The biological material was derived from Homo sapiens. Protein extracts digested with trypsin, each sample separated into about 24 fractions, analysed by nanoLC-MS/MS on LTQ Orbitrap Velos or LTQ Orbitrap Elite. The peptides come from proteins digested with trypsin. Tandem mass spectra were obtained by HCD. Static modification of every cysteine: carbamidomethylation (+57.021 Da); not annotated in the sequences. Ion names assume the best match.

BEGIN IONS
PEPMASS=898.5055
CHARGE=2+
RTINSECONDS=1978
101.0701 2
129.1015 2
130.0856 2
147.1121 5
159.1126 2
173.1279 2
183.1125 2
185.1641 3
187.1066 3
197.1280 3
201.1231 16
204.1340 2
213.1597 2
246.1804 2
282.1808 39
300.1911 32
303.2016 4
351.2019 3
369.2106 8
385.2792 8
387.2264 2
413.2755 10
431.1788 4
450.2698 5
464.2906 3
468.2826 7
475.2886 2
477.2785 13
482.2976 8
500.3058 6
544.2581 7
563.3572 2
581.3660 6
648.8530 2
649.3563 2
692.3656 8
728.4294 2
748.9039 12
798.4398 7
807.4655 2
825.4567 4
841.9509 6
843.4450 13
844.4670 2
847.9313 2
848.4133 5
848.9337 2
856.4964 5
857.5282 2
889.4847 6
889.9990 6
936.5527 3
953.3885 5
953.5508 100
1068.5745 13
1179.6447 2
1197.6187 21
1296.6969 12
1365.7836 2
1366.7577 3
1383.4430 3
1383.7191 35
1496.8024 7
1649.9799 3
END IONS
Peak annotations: imm Q at 101.07; y1-H2O at 129.10; y1-NH3 at 130.09; y1 at 147.11; SV-CO internal at 159.11; a2 at 173.13; b2-H2O at 183.11; VI-CO internal at 185.16; SV internal at 187.11; b2 at 201.12; VI internal at 213.16; y2 at 246.18; b3-H2O at 282.18; b3 at 300.19; y3 at 303.20; a4 at 385.28; b4 at 413.28; SVED internal at 431.18; y5 at 475.29; y9^2+ at 477.28; b5-H2O at 482.30; b5 at 500.31; b6-H2O at 581.37; y12^2+ at 648.85; y12^2+ iso1 at 649.36; y13^2+ at 692.37; y14^2+ at 748.90; y15^2+ at 798.44; y16^2+ at 841.95; b8 at 843.45; y8 at 856.50; prec-H2O^2+ at 889.48; y9 at 953.55; y10 at 1068.57; y11 at 1197.62; y12 at 1296.70; y13 at 1383.72; y14 at 1496.80
Shortlist: {"LSVISVEDPPQRTAGVK": "99%"}
PTMs: none
Source protein: Electron transfer flavoprotein subunit beta (ETFB, P38117)
Location: 222-238
Measured neutral mass: 1794.996 Da
Order not fixed by the main ion series: P10-R12, T13-A14